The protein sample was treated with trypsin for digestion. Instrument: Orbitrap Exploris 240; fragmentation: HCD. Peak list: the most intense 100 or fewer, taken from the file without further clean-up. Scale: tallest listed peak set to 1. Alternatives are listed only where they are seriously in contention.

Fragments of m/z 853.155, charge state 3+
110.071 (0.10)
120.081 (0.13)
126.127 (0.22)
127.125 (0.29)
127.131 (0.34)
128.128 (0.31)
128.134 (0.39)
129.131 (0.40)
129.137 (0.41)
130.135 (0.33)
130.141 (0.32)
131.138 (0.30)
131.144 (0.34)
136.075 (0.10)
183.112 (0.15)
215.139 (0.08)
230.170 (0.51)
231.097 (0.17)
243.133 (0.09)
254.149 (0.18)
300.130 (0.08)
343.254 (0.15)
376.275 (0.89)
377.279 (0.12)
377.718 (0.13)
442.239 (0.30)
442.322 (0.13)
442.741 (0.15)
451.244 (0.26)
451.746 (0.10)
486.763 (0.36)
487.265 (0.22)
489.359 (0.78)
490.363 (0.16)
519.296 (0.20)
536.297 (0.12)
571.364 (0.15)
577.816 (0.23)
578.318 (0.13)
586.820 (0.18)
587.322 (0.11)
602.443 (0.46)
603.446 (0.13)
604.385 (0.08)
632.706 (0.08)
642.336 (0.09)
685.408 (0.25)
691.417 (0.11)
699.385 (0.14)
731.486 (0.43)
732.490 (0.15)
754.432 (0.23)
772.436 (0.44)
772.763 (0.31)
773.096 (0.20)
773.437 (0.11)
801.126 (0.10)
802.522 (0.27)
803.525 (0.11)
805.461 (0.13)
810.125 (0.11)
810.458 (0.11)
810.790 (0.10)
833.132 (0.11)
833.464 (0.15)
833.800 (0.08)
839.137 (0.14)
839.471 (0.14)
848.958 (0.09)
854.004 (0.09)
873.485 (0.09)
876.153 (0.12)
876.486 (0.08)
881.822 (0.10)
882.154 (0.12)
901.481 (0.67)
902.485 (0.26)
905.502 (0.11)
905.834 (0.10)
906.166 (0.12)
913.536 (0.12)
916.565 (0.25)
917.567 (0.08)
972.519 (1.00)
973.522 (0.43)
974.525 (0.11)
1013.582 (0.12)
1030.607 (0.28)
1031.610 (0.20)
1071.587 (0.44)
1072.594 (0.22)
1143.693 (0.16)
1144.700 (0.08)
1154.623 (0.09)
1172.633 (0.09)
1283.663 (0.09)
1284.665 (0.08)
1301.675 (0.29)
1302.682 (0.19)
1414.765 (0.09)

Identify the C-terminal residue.
Lysine (K).

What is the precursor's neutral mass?
It is 2556.443 Da, since (m/z − 1.00728) × 3 gives that value.

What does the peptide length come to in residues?
19 residues in total.

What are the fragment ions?
376.275 -> y(1); 489.359 -> y(2); 602.443 -> y(3); 731.486 -> y(4); 802.522 -> y(5); 916.565 -> y(6); 1030.607 -> y(7); 1143.693 -> y(8); 343.254 -> b(1); 442.322 -> b(2); 571.364 -> b(3); 685.408 -> b(4); 772.436 -> b(5); 901.481 -> b(6); 972.519 -> b(7); 1071.587 -> b(8); 1172.633 -> b(9); 1301.675 -> b(10); 1414.765 -> b(11); 1013.582 -> y(7)-NH3; 754.432 -> b(5)-H2O; 1154.623 -> b(9)-H2O; 1283.663 -> b(10)-H2O; 873.485 -> a(6); 215.139 -> internal EI-CO; 231.097 -> internal TE; 243.133 -> internal EI; 300.130 -> internal NNA; 230.170 -> tag ion; 126.127 -> reporter; 127.125 -> reporter; 127.131 -> reporter; 128.128 -> reporter; 128.134 -> reporter; 129.131 -> reporter; 129.137 -> reporter; 130.135 -> reporter; 130.141 -> reporter; 131.138 -> reporter; 131.144 -> reporter; 377.279 -> y(1) isotope; 490.363 -> y(2) isotope; 603.446 -> y(3) isotope; 732.490 -> y(4) isotope; 773.437 -> b(5) isotope; 803.525 -> y(5) isotope; 902.485 -> b(6) isotope; 917.567 -> y(6) isotope; 973.522 -> b(7) isotope; 974.525 -> b(7) 2nd isotope; 1031.610 -> y(7) isotope; 1072.594 -> b(8) isotope; 1144.700 -> y(8) isotope; 1284.665 -> b(10)-H2O isotope; 1302.682 -> b(10) isotope

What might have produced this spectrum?
(+229.16)-IVENSEAVTEILNNAELLK(+229.16) (prob. 0.99)

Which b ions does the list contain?
b1, b2, b3, b4, b5, b6, b7, b8, b9, b10 and b11.

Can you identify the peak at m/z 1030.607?
m/z 1030.607 is due to y(7), that is, the last 7 residues (NNAELLK), charge 1+.

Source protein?
26S proteasome non-ATPase regulatory subunit 5 (Psmd5, Q8BJY1), residues 110 to 128.

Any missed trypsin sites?
None present.